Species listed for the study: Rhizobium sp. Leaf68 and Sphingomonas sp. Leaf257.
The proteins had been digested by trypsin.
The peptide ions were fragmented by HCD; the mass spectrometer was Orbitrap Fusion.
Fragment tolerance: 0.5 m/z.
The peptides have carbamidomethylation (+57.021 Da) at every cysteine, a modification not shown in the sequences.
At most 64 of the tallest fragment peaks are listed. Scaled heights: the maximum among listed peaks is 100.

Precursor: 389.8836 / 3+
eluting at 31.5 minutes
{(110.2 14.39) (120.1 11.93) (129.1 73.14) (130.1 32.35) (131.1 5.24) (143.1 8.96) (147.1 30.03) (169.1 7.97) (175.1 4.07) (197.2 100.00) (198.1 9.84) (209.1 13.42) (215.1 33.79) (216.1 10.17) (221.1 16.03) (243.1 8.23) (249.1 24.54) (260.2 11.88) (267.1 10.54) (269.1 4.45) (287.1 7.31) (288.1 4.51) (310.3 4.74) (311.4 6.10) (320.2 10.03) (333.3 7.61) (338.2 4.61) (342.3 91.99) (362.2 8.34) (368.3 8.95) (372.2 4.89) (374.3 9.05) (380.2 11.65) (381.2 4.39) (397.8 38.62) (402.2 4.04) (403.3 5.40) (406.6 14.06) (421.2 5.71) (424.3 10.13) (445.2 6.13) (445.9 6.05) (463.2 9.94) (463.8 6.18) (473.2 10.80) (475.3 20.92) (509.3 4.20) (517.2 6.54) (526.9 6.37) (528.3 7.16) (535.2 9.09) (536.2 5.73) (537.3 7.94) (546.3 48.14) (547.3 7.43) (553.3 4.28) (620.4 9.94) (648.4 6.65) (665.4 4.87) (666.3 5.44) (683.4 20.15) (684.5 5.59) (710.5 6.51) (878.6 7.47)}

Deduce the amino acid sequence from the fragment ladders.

With a charge of 3+, the precursor at m/z 389.8836 amounts to 1166.629 Da as a neutral molecule.

y ladder, read from the C-terminal end, beginning with water plus a proton (19.018):
y1 147.1: +128.1 = K/Q
y2 260.2: +113.1 = L/I
y3 374.3: +114.1 = N
y4 475.3: +101.0 = T
y5 546.3: +71.0 = A
y6 683.4: +137.1 = H
Last y ion to whole peptide (MH+): 484.2 = an unread stretch

Result: <gap 484.2>HATNL(K/Q), incomplete where a mass is shown. Any L could be I.

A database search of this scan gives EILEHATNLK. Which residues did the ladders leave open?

484.2: EILE, 484.253 by calculation
The whole peptide comes to 1166.630 Da, against 1166.629 measured.

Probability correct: 0.99
Identified fragments: 110.2 is imm(H), 129.1 is y(1)-H2O+, 147.1 is y(1)+, 215.1 is a(2)+, 243.1 is b(2)+, 260.2 is y(2)+, 342.3 is y(6)++, 374.3 is y(3)+, 397.8 is b(7)++, 406.6 is y(7)++, 463.2 is y(8)++, 475.3 is y(4)+, 528.3 is y(5)-H2O+, 546.3 is y(5)+, 547.3 is y(5)+ M+1, 683.4 is y(6)+, 684.5 is y(6)+ M+1